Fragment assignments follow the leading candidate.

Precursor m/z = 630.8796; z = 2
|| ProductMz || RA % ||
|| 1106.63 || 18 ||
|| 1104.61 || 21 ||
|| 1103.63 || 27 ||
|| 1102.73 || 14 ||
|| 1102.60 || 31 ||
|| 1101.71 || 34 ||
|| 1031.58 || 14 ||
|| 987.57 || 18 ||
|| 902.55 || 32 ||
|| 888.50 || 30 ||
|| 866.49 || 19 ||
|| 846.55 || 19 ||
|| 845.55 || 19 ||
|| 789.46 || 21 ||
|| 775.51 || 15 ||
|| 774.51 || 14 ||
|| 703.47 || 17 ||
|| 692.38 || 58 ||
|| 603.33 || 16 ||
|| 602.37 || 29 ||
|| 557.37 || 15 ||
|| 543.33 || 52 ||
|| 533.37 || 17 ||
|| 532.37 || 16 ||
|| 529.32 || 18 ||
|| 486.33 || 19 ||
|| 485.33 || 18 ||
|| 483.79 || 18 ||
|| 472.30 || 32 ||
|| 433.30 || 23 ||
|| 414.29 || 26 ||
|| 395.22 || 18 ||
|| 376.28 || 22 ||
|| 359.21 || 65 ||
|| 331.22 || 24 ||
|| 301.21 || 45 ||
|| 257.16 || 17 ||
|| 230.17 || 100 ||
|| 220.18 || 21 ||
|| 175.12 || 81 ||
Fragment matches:
mz,ion
175.12,y1
230.17,intact tag
257.16,y2-17
331.22,a1
359.21,b1
472.30,b2
529.32,b3
692.38,b4
789.46,y7
888.50,b6
902.55,y8
987.57,b7
ID: (+229.16)-EIGYPVVVR (prob. 99%)
Elemental formula: C56[13C]4H98N13[15N]O15; Monoisotopic mass: 1259.7441 Da; Mass error: +0.5 ppm; Intensity explained: 45%; Protein: Carbamoyl phosphate synthase large chain (carB, A0ABX6NID7); Taxon: Oceanidesulfovibrio marinus; Observed mass: 1259.745 Da

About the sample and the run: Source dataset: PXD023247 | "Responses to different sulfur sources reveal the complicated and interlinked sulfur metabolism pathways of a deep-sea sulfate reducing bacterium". Species of origin: Oceanidesulfovibrio marinus. Proteins were subjected to digestion with trypsin. Run on Q Exactive Plus, fragmented with HCD.